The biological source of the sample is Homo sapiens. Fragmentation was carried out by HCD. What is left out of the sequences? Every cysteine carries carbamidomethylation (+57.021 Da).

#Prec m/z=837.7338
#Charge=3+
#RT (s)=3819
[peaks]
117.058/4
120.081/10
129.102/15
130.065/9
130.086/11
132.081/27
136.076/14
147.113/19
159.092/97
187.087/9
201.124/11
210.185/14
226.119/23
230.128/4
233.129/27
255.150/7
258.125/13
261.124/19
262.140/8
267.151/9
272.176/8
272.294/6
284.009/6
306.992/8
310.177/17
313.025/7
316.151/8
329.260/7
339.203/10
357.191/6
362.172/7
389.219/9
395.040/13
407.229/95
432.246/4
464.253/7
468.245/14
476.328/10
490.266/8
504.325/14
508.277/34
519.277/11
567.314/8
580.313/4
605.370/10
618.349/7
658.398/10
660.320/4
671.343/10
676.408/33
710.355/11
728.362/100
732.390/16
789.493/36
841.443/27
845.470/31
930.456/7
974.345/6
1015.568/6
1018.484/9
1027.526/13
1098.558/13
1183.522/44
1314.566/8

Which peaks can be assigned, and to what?
147.113: y1 | 310.177: y2 | 407.229: y3 | 508.277: y4 | 671.343: y5 | 728.362: y6 | 841.443: y7 | 1027.526: y8 | 1098.558: y9 | 1018.484: y17^2 | 129.102: y1-H2O | 130.086: y1-NH3 | 389.219: y3-H2O | 490.266: y4-H2O | 710.355: y6-H2O | 230.128: int(AW-CO) | 233.129: int(PY-CO) | 258.125: int(AW) | 261.124: int(PY) | 357.191: int(VAW) | 362.172: int(YTP) | 120.081: imm F | 136.076: imm Y | 159.092: imm W

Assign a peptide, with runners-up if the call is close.
1. EAKFFTAICDMVAWLGYTPYK [90%]